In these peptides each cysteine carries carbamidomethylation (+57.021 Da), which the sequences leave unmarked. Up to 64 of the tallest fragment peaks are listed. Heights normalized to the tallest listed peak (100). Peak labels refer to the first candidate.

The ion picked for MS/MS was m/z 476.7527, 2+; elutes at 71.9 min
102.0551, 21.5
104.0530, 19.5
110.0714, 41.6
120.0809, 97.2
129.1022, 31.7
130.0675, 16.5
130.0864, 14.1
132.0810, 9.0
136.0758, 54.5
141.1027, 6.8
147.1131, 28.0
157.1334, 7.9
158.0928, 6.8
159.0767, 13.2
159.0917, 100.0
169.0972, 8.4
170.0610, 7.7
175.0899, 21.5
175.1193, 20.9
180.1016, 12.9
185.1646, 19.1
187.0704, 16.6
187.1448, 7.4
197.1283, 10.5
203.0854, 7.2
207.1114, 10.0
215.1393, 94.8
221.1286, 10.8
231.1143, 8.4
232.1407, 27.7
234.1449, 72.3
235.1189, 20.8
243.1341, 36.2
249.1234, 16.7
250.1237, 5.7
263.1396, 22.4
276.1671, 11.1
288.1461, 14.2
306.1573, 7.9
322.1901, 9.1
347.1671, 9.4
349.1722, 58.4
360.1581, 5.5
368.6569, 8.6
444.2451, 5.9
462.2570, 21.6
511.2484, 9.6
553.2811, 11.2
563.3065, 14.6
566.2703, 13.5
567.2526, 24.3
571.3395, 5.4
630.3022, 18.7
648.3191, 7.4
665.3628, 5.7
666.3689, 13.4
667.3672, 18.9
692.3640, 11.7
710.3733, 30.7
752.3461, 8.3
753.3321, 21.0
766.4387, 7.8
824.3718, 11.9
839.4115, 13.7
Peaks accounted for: {"imm E": 102.0551, "imm F": 120.0809, "y1-H2O": 129.1022, "y1-NH3": 130.0864, "y1": 147.1131, "a2": 215.1393, "y2": 234.1449, "b2": 243.1341, "y3": 349.1722, "y4-H2O": 444.2451, "y4": 462.2570, "y5": 563.3065, "y6-H2O": 692.3640, "y6": 710.3733, "y7": 839.4115}
Candidate: LEFTIN(deam)SK [confident, 99%]
PTMs: deamidation on N6
Mass error: -0.5 ppm
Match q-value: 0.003
Stretches of unproven order: none

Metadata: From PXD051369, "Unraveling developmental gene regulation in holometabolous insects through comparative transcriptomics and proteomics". Taxon: Bombyx mori. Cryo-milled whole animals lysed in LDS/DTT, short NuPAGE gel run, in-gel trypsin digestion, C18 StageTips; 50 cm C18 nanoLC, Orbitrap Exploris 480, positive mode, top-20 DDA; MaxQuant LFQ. Experimental condition: material: whole animal; time: egg, freshly laid (white); stage: egg. The peptides result from digestion with trypsin. Mass spectrometer Orbitrap Exploris 480, fragmentation HCD.